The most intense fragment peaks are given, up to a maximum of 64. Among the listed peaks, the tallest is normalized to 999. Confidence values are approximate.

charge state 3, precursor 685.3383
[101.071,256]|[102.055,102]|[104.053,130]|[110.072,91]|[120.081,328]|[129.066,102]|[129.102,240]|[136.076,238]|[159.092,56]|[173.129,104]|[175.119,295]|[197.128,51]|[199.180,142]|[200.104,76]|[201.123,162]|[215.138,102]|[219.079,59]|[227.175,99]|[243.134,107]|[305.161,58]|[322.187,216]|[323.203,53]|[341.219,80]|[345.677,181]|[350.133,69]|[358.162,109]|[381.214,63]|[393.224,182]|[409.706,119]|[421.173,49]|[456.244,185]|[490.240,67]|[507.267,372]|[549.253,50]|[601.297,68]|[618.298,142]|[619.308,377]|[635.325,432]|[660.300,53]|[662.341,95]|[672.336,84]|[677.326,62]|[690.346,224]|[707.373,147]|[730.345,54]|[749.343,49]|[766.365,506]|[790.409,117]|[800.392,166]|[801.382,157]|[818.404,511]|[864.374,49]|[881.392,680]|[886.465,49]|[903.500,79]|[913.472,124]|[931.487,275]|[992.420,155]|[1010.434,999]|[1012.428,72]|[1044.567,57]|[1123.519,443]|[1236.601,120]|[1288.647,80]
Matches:
1) (+27.99)-IKADYAQLLEDMQNAFR (prob. 90%)
Mods: formylation on the N-terminus
Elemental formula: C90H140N24O29S
Precursor mass error: -0.4 ppm
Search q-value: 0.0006
Species: Mus musculus
Observed mass: 2052.993 Da
Explained peaks: y8 (1010.434), y7 (881.392), b7 (818.404), y6 (766.365), y9 (1123.519), y5 (635.325), b5 (619.308), y4 (507.267), imm. F (120.081), y1 (175.119), b8 (931.487), imm. Q (101.071), imm. Y (136.076), b6 (690.346), y2 (322.187), b4 (456.244), y3 (393.224), b6^2 (345.677), b7-H2O (800.392), b7-NH3 (801.382), y8-H2O (992.420), LL-CO internal (199.180), y5-NH3 (618.298), imm. M (104.053), b8-H2O (913.472), y10 (1236.601), b7^2 (409.706), a7 (790.409), LED internal (358.162), LE internal (243.134), LE-CO internal (215.138), imm. E (102.055), LL internal (227.175), b6-H2O (672.336), b3 (341.219), b11 (1288.647), AQ internal (200.104), ADY internal (350.133), b5-H2O (601.297), y4-NH3 (490.240), y2-NH3 (305.161), b9 (1044.567), ADYA internal (421.173), y6-NH3 (749.343), y7-NH3 (864.374)

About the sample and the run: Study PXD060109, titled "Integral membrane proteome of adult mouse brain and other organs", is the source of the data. The sample was sourced from Mus musculus. The sample: genotype: wild type; material: kidney; extract: integral membrane fraction (carbonate-extracted); time: adult. The digesting enzyme was trypsin.